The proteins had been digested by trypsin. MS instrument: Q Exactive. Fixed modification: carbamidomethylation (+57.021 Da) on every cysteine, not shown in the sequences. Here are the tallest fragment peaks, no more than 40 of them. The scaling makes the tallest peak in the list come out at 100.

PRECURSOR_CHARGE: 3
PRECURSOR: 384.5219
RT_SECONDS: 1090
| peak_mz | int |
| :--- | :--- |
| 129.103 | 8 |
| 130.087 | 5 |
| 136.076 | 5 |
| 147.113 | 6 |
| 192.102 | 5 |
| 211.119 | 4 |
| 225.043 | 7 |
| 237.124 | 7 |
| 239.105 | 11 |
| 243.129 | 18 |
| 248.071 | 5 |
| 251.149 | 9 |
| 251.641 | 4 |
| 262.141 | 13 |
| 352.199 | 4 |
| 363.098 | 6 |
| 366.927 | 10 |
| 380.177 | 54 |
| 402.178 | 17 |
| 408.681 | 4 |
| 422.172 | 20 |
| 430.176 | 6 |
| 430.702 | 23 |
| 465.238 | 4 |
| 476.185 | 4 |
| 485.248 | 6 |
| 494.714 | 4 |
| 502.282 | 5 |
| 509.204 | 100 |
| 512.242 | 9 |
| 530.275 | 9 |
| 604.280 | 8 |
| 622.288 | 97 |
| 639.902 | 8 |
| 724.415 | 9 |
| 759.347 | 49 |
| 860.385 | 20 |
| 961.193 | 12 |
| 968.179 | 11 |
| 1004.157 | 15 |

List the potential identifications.
KYTHLSCDK
Reliability: 0.99

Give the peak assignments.
m/z 147.113: y1
m/z 262.141: y2
m/z 422.172: y3
m/z 509.204: y4
m/z 622.288: y5
m/z 759.347: y6
m/z 380.177: y6^2
m/z 430.702: y7^2
m/z 530.275: b4
m/z 129.103: y1-H2O
m/z 130.087: y1-NH3
m/z 604.280: y5-H2O
m/z 494.714: b8-NH3^2
m/z 502.282: a4
m/z 248.071: int SC
m/z 251.149: int HL
m/z 352.199: int THL
m/z 363.098: int SCD
m/z 402.178: int YTH
m/z 476.185: int LSCD
m/z 136.076: Y immonium

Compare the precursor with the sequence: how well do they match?
Since the calculated m/z is 384.5220, the error works out to -0.2 ppm.

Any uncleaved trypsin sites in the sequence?
1; cleavage was missed after K1.

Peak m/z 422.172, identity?
That's y3 at m/z 422.172, in other words the last 3 residues (CDK), charge 1+.